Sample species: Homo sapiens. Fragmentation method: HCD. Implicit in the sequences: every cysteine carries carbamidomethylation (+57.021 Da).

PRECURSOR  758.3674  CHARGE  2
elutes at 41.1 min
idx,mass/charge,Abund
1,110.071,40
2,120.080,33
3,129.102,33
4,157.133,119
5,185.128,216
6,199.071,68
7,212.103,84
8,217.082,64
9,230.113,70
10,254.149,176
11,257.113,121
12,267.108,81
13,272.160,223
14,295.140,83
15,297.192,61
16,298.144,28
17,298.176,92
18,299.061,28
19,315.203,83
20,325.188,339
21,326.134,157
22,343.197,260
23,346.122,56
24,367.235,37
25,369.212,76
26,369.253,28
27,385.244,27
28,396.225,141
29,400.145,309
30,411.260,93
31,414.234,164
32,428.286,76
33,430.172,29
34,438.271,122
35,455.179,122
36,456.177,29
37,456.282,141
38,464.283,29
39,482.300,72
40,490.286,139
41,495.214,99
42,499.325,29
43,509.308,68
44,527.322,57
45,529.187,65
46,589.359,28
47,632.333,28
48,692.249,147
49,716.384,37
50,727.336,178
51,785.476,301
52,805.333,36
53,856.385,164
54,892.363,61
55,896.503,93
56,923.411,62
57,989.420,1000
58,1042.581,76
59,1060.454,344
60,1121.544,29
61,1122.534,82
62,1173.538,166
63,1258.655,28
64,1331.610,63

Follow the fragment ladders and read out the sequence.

Precursor m/z 758.3674, charge 2+, neutral mass 1514.720 Da.

The y series goes from the C-terminus, and its starting value is water plus a proton (19.018):
y? 400.145: +381.127 = residues not identified by this step
y? 529.187: +129.042 = E
y? 692.249: +163.062 = Y
y? 805.333: +113.084 = L/I
y? 892.363: +87.030 = S
y? 989.420: +97.057 = P
y? 1060.454: +71.034 = A
y? 1173.538: +113.084 = L/I
y? 1331.610: +158.072 = a gap, perhaps A + S, or G + T
Subtracting the last y ion from MH+: 184.12 = a gap, perhaps A + L/I

The b series is read from the N-terminus and starts from a proton (1.007):
b2 185.128: +184.121 = a gap, perhaps A + L/I
b3 272.160: +87.032 = S
b4 343.197: +71.037 = A
b5 456.282: +113.085 = L/I
b6 527.322: +71.040 = A

From these steps alone: <gap 184.121>SALAPSLYE<gap 381.127>. L is written for L/I.

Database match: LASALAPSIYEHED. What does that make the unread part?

The gap of 184.121 is LA, calculated 184.121.
The gap of 381.127 is HED, calculated 381.128.
The whole peptide comes to 1514.725 Da, against 1514.720 measured.

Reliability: 0.99
Explained peaks: 110.071 [imm H], 157.133 [a2], 185.128 [b2], 212.103 [internal ASA-18], 230.113 [internal ASA], 254.149 [b3-18], 267.108 [internal EH], 272.160 [b3], 298.176 [internal PSI], 315.203 [a4], 325.188 [b4-18], 343.197 [b4], 369.212 [internal LAPS], 400.145 [y3], 428.286 [a5], 430.172 [internal YEH], 438.271 [b5-18], 456.282 [b5], 495.214 [y8(2+)], 499.325 [a6], 509.308 [b6-18], 527.322 [b6], 529.187 [y4], 692.249 [y5], 727.336 [internal PSIYEH], 805.333 [y6], 892.363 [y7], 989.420 [y8], 1060.454 [y9], 1173.538 [y10], 1331.610 [y12]